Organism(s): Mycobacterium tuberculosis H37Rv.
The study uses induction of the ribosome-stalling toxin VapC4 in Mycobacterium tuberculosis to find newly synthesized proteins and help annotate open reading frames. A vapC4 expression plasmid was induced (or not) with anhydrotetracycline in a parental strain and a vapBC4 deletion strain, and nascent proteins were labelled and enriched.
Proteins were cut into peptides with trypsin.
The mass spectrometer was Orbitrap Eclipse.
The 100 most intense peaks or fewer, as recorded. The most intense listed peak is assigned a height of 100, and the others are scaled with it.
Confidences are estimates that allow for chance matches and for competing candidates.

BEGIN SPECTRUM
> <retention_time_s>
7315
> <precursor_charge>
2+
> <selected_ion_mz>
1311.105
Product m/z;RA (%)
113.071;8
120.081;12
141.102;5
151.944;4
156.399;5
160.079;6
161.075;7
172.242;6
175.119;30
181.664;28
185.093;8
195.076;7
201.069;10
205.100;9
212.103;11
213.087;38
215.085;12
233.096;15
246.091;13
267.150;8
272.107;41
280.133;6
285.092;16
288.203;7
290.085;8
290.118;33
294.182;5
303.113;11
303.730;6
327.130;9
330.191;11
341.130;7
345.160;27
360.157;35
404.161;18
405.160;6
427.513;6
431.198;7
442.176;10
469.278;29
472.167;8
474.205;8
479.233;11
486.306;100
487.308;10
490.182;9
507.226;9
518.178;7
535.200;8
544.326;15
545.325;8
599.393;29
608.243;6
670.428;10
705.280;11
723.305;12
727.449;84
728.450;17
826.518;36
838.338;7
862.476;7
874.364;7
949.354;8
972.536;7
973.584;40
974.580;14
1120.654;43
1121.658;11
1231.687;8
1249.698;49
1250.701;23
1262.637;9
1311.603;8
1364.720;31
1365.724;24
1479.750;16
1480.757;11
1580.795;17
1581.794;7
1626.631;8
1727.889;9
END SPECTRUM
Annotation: immonium F = 120.081, y1 = 175.119, int PD-CO = 185.093, a2 = 205.100, int NP = 212.103, int PD = 213.087, b2-H2O = 215.085, b2 = 233.096, int MN = 246.091, b3-H2O = 272.107, y2 = 288.203, b3 = 290.118, int GMN = 303.113, int NPD = 327.130, int PDF = 360.157, int TGMN = 404.161, int TGMN isotope = 405.160, y4-NH3 = 469.278, y4 = 486.306, y4 isotope = 487.308, int PDFF = 507.226, b5-NH3 = 518.178, b5 = 535.200, y5 = 599.393, y6 = 670.428, int PDFFTD = 723.305, y7 = 727.449, y7 isotope = 728.450, y8 = 826.518, y9 = 973.584, y9 isotope = 974.580, y10 = 1120.654, y10 isotope = 1121.658, y11-H2O = 1231.687, y11 = 1249.698, y11 isotope = 1250.701, y12 = 1364.720, y12 isotope = 1365.724, y13 = 1479.750, y13 isotope = 1480.757, y14 = 1580.795, y14 isotope = 1581.794, y15 = 1727.889
Leading candidate: MTGMNPDFFTDDEFFVGALPTLR (confidence 99%)
PTMs: none; Chemical formula: C119H173N27O36S2; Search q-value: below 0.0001; From protein: Thioesterase TesA (tesA, P9WQD5); Residues: 158-180; Residues the ladder does not order: M1-T2, M4-N5, P6-F8, P20-T21